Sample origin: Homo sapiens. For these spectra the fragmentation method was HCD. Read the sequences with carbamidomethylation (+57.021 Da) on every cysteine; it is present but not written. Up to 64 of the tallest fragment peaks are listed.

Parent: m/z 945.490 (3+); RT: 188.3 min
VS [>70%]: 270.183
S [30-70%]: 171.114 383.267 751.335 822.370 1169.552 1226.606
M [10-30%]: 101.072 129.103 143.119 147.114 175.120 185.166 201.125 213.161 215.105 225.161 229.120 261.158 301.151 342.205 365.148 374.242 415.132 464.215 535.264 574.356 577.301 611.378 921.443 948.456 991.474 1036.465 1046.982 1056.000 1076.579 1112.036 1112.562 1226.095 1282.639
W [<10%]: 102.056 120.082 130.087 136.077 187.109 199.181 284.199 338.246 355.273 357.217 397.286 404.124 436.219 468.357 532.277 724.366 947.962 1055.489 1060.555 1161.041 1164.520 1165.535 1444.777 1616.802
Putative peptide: GLVLLDLQSYDGDAQGKEEIDSILNK with an M+1 precursor (85%)
Intensity explained: 64%
Backbone bonds with an ion: 15 of 25
Source protein: Spermine synthase (SMS, P52788)
Organism: Homo sapiens
Fragment ions: 147.114 = y1 +K, 261.158 = y2 +N, 374.242 = y3 +L, 574.356 = y5 +SI, 1060.555 = y9, 1444.777 = y13, 1616.802 = y15 +GD, 947.962 = y17^2 +YD, 991.474 = y18^2 +S, 1055.489 = y19^2 +Q, 1112.036 = y20^2 +L, 1169.552 = y21^2 +D, 1226.095 = y22^2 +L, 1282.639 = y23^2 +L, 171.114 = b2 +GL, 270.183 = b3 +V, 383.267 = b4 +L, 611.378 = b6 +LD, 129.103 = y1-H2O, 130.087 = y1-NH3, 357.217 = y3-NH3, 1046.982 = y19-NH3^2, 1161.041 = y21-NH3^2, 1165.535 = b22-NH3^2, 143.119 = a2, 355.273 = a4, 185.166 = internal LV-CO, 201.125 = internal SI, 213.161 = internal LV, 229.120 = internal LD, 342.205 = internal LLD, 101.072 = imm(Q), 102.056 = imm(E), 136.077 = imm(Y), 948.456 = y17^2 iso1, 1226.606 = y22^2 iso1